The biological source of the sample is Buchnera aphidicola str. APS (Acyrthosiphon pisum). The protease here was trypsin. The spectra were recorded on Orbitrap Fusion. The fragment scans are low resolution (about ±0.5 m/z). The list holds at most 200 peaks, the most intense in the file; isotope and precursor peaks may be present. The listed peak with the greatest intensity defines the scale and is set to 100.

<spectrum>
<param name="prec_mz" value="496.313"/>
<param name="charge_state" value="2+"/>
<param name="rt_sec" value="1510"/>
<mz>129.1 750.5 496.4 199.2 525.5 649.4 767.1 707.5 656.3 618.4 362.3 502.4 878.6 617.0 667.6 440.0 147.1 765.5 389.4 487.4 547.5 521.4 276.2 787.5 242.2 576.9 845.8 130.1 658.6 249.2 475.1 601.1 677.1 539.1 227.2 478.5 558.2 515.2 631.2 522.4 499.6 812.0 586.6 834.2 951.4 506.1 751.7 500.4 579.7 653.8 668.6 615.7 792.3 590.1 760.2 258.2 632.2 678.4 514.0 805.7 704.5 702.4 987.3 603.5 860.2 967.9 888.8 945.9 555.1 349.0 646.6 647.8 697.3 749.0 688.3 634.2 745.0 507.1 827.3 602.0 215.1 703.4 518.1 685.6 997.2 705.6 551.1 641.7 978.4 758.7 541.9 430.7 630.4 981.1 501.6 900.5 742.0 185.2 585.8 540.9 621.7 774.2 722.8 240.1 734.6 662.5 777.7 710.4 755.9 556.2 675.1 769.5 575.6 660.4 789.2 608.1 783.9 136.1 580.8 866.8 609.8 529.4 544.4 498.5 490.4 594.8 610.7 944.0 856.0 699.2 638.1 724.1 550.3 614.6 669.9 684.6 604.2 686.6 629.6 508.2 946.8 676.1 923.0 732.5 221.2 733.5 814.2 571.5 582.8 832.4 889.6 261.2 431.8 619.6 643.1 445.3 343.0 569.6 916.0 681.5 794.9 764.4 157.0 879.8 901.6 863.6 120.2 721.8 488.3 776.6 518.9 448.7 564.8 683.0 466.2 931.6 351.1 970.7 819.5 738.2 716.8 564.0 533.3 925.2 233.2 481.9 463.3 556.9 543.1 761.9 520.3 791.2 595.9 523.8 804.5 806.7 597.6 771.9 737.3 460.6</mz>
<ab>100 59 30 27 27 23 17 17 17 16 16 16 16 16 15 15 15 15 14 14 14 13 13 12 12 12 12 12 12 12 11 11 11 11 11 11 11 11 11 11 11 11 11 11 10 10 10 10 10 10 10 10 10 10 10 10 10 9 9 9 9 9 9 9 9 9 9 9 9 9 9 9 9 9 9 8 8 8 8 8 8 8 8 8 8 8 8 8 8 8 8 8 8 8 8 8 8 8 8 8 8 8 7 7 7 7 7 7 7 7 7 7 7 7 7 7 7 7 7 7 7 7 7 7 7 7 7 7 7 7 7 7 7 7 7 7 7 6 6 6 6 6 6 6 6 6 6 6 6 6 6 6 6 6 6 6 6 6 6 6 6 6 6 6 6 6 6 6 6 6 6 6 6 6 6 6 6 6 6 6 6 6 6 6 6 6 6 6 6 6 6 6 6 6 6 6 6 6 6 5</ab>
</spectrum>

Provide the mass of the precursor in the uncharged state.
Neutral mass: 990.611 Da; formula: (m/z − 1.00728) × 2.

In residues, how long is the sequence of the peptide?
It has 8 residues.

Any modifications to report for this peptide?
No.

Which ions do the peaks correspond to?
y1-H2O at 129.1; y6 at 750.5; y5 at 649.4; y4 at 502.4; y7 at 878.6; y1 at 147.1; y3 at 389.4; prec-H2O++ at 487.4; y2 at 276.2; b2 at 242.2; y2-H2O at 258.2; b5 at 603.5; b4 at 490.4; y7 13C at 879.8; imm. F at 120.2

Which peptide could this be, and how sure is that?
LKTFLLEK (confidence 0.99)

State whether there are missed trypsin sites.
1: after K2.

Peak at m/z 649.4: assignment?
m/z 649.4 corresponds to y5, i.e. the last 5 residues (FLLEK), charge 1+.

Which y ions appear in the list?
y1, y2, y3, y4, y5, y6 and y7.

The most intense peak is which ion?
Assignment for m/z 129.1: y1-H2O, i.e. the last residue (K), charge 1+ after loss of water.